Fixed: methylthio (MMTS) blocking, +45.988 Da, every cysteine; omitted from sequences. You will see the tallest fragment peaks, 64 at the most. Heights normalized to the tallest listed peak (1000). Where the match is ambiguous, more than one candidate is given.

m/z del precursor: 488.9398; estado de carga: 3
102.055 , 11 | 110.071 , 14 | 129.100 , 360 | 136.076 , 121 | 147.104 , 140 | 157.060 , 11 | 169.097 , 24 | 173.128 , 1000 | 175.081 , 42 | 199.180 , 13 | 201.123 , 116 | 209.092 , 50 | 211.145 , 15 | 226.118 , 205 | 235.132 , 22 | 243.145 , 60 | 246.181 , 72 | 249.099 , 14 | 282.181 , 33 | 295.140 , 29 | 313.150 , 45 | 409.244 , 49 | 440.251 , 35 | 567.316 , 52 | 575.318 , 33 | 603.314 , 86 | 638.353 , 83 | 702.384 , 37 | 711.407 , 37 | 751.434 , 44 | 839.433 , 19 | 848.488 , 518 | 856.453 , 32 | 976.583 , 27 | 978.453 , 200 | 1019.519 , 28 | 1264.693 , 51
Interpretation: SLSSNKPLASAYVK
Confidence: 0.99
Modified residues: none | Elemental formula: C65H109N17O21 | Theoretical neutral mass: 1463.7984 Da | Error: -0.6 ppm | Intensity explained: 63% | Bonds covered: 8 of 13 | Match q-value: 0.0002 | Source protein: Vitellogenin (EOD39_12989, A0A662YPP2) | Protein positions: 715-728 | Stretches of unproven order: S1-L2, S3-N5, S10-A11, V13-K14
Labelled peaks: 246.181: y2 | 409.244: y3 | 567.316: y5 | 638.353: y6 | 751.434: y7 | 848.488: y8 | 976.583: y9 | 1264.693: y12 | 201.123: b2 | 173.128: a2 | 211.145: internal-PL | 243.145: internal-NK | 282.181: internal-PLA | 440.251: internal-PLASA | 603.314: internal-PLASAY | 136.076: immonium Y

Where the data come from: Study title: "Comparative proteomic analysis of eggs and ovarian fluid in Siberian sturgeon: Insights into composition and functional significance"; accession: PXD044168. Material from Acipenser baerii was analysed. The proteins had been digested by trypsin. Spectrometer: Orbitrap Exploris 480.